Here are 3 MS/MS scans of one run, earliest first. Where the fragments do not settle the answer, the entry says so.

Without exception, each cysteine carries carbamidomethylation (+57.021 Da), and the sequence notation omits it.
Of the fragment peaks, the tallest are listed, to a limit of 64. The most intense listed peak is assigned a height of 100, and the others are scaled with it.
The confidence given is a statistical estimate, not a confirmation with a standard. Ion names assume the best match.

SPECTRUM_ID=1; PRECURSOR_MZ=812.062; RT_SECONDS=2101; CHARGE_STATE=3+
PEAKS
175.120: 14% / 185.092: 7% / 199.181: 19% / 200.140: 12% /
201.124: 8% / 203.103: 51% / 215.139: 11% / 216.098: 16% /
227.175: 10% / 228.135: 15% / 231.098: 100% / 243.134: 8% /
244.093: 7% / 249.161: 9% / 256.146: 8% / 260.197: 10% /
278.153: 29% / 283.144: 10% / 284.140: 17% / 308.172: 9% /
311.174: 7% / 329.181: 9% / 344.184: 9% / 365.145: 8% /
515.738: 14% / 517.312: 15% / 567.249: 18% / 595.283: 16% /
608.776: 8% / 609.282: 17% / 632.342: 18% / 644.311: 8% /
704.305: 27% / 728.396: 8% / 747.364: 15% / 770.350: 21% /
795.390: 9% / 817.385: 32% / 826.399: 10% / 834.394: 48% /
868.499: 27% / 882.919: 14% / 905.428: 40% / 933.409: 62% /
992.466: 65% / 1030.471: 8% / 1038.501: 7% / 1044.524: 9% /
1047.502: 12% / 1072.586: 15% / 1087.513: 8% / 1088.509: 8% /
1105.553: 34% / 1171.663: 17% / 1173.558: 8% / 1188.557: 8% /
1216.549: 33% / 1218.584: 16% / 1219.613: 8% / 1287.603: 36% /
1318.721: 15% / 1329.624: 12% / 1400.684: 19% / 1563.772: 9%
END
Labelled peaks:
* 175.12 = y1
* 517.31 = y4
* 632.34 = y5
* 747.36 = y6
* 834.39 = y7
* 905.43 = y8
* 992.47 = y9
* 1105.55 = y10
* 228.14 = b2
* 770.35 = b6
* 933.41 = b7
* 1030.47 = b8
* 515.74 = b8++
* 1216.55 = b9
* 608.78 = b9++
* 1329.62 = b10
* 1088.51 = y10-NH3
* 200.14 = a2
* 1188.56 = a9
Best candidate: VQFHEEYPWILSASDDQTIR
Probability correct: 99%

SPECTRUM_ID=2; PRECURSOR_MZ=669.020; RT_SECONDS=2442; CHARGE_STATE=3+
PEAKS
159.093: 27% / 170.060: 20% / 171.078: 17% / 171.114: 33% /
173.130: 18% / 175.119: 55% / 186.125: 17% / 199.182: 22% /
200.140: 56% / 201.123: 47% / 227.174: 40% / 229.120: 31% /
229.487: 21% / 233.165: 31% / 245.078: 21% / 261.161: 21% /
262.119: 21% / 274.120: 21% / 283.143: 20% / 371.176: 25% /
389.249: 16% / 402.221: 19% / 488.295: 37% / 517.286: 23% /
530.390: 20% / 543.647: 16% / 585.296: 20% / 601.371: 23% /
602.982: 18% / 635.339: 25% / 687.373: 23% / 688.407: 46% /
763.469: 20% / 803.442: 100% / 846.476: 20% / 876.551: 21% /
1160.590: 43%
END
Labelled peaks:
* 175.12 = y1
* 488.30 = y4
* 601.37 = y5
* 688.41 = y6
* 803.44 = y7
* 402.22 = y7++
* 1160.59 = y10
* 602.98 = y15+++
* 635.34 = y16+++
* 585.30 = b5
* 171.11 = a2
* 371.18 = int(PCI)
Best candidate: TPCIIFIDEIDSIANKR
Probability correct: 90%

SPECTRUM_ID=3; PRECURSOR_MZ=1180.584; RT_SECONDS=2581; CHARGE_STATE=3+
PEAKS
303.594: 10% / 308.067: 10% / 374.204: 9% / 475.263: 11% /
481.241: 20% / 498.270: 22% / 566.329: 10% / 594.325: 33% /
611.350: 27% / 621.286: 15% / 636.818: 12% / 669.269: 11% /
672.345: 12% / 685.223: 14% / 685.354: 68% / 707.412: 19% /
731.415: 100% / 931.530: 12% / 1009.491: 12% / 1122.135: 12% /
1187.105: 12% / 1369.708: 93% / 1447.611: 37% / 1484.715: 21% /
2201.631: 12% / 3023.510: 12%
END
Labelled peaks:
* 731.42 = y6
* 931.53 = y8
* 636.82 = y11++
* 1369.71 = y12
* 685.35 = y12++
* 1484.72 = y13
* 498.27 = b5
* 611.35 = b6
* 481.24 = b5-NH3
* 594.33 = b6-NH3
* 707.41 = b7-NH3
Best candidate: GNVQVIIPYLTQSYNDSYDPPEDSIPLCTLK
Probability correct: 60%

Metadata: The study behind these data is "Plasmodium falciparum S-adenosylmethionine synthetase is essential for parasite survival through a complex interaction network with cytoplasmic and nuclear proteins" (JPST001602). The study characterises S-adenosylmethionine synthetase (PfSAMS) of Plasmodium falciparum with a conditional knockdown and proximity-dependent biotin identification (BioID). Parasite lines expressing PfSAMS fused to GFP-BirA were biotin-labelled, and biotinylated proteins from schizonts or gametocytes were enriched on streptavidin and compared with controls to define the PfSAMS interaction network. The sample: organism: Plasmodium falciparum; strain: NF54; extract: streptavidin pull-down of biotinylated proteins; method: nanoLC-MS/MS Orbitrap Exploris 480 DDA positive mode. Digestion enzyme: trypsin. Fragmentation was carried out by HCD.